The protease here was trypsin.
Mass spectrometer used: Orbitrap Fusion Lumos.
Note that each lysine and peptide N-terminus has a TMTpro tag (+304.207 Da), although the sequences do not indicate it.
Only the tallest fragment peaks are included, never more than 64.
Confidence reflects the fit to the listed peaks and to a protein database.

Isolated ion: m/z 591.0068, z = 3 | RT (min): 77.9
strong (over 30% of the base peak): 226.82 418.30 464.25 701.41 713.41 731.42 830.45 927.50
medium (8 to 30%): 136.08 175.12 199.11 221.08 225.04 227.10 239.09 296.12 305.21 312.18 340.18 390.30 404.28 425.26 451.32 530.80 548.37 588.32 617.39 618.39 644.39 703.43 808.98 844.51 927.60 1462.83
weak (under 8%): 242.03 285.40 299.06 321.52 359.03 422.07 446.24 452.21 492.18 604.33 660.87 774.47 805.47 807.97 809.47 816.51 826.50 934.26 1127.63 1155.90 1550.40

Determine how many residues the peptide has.
12 residues in total.

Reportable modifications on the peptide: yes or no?
No, nothing to report.

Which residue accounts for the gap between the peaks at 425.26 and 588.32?
The gap equals 163.06 and corresponds to tyrosine (Y), which has a residue mass of 163.06.

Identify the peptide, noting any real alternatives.
LPESLPEIYLHR
Confidence: confident

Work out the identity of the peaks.
136.08 is Y immonium; 175.12 is y1; 199.11 is int PE-CO; 227.10 is int PE; 305.21 is cleaved tag; 312.18 is y2; 340.18 is int LPE; 390.30 is a1; 418.30 is b1; 425.26 is y3; 464.25 is y7^2+; 588.32 is y4; 644.39 is b3; 701.41 is y5; 703.43 is a4; 713.41 is b4-H2O; 731.42 is b4; 816.51 is a5; 826.50 is b5-H2O; 830.45 is y6; 844.51 is b5; 927.50 is y7

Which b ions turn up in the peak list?
b1, b3, b4 and b5.

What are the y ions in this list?
y1, y2, y3, y4, y5, y6 and y7.

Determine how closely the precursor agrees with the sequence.
The mass error is -0.8 ppm, as the calculated m/z is 591.0073.